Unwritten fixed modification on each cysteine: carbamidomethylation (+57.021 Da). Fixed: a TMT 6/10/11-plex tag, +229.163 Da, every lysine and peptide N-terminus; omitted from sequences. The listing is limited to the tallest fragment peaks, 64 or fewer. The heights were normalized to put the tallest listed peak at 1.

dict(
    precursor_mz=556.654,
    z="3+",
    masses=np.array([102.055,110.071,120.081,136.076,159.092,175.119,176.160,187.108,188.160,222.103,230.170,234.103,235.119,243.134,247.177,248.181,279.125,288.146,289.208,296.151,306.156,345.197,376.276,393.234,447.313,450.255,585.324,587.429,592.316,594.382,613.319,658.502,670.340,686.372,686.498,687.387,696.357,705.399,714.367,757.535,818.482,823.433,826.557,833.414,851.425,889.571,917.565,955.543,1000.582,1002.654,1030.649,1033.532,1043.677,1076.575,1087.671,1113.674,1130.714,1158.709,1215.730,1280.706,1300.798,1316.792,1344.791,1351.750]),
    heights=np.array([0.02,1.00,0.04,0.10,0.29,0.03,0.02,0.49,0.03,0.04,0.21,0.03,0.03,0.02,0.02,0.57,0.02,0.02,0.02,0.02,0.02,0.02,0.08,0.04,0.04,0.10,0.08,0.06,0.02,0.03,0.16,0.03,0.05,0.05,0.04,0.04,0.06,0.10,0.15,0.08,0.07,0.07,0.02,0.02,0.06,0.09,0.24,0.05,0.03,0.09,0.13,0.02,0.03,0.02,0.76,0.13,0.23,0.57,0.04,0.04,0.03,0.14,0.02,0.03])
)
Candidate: KVACIGAWHPA
How sure: firm, 99%
Modifications: only the fixed ones
Matched intensity: 63%
Neutral mass: 1666.940 Da
Residues whose order the peaks leave open: P10-A11
Peak annotations:
  187.108 y2
  587.429 b1
  686.498 b2
  757.535 b3
  917.565 b4
  1030.649 b5
  1087.671 b6
  1158.709 b7
  1344.791 b8
  306.156 y3-H2O
  658.502 a2
  889.571 a4
  1002.654 a5
  1130.714 a7
  1316.792 a8
  235.119 int HP
  110.071 imm H
  159.092 imm W
  230.170 cleaved tag

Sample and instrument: The sample comes from Homo sapiens. The proteins underwent trypsin digestion. The experiment used Q Exactive HF-X as its mass spectrometer. These are deconvoluted peaks, so an ion of higher charge, the precursor included, can appear at its 1+ m/z.